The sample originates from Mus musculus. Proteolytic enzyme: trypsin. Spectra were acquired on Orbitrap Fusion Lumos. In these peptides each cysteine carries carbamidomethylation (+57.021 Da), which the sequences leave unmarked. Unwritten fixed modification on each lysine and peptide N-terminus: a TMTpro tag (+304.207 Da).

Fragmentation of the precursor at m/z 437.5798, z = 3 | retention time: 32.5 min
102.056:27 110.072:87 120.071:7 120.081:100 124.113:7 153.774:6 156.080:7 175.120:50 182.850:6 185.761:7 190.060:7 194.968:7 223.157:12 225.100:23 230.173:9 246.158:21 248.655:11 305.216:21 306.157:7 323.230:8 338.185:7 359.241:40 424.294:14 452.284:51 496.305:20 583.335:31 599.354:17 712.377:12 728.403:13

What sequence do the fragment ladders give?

The precursor appears at m/z 437.5798 with charge 3+; its neutral mass is 1309.718 Da.

Stepping through the y ions from the C-terminus, beginning from water plus a proton (19.018):
y1 175.120: +156.102 = R
y2 246.158: +71.038 = A
y3 359.241: +113.083 = L/I
y4 496.305: +137.064 = H
y5 583.335: +87.030 = S
y6 712.377: +129.042 = E
MH+ exceeds the last y ion by 598.35, corresponding to a mass that would fit F + F, after taking off the terminal +304.21

For the b series, read from the N-terminus and start from a proton (1.007):
b1 452.284: +451.277 = F with the terminal +304.21
b2 599.354: +147.070 = F
b3 728.403: +129.049 = E

matched_peptide = FFESHIAR; calculated_mass = 1309.710 Da. The ladders do not distinguish L from I.

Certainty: confident
Matched peaks: F immonium 120.08 | H immonium 110.07 | b1 452.28 | y1 175.12 | y3 359.24 | y5 583.34 | E immonium 102.06 | internal SH 225.10 | intact tag 305.22 | y2 246.16 | y4 496.31 | b2 599.35 | a1 424.29 | b3 728.40 | y6 712.38 | y4++ 248.66 | internal SHI 338.19